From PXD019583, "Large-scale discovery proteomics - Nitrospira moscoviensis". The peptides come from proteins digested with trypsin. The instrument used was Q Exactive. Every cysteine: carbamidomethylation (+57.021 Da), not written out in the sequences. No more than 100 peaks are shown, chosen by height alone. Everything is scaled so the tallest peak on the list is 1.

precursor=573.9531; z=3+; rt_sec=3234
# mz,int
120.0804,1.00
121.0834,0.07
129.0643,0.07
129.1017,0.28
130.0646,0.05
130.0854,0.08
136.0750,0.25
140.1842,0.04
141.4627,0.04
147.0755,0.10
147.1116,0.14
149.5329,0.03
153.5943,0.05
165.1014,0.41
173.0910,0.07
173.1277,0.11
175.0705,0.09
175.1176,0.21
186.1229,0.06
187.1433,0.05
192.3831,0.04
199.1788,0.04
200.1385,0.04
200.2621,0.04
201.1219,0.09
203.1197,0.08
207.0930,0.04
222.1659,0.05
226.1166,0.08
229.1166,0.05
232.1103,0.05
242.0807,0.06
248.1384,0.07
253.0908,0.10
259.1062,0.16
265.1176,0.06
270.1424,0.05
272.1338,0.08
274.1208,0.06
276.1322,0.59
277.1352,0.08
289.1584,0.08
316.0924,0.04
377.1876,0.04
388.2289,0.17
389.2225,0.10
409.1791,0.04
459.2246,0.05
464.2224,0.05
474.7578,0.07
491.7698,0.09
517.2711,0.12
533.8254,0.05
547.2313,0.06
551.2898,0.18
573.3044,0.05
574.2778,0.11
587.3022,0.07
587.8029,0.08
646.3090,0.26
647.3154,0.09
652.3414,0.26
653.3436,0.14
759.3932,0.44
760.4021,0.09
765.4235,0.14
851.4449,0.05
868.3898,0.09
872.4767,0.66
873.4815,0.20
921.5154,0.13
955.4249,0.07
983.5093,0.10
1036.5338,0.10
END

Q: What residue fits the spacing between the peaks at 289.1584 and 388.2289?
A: The match is valine (V): gap 99.0705, residue mass 99.0684.

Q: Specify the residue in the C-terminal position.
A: Residue: arginine (R).

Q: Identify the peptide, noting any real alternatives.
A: SSLCVHDGVLTYVNR
ID confidence: almost certain, 99%

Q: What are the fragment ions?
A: imm(Y) = 136.08; a2 = 147.08; b2 = 175.07; y1 = 175.12; b3-H2O = 270.14; y2-NH3 = 272.13; y2 = 289.16; y3 = 388.23; int(VHDG) = 409.18; y4 = 551.29; y10^2+ = 587.30; y10^2+ iso1 = 587.80; y5 = 652.34; y5 iso1 = 653.34; y6 = 765.42; y8 = 921.52; b9 = 955.42; y9 = 1036.53
Looks chimeric with: FQLIEEVNR (2+, m/z 574.31): b2 = 276.13; y4 = 517.27; y5 = 646.31; y6 = 759.39; y7 = 872.48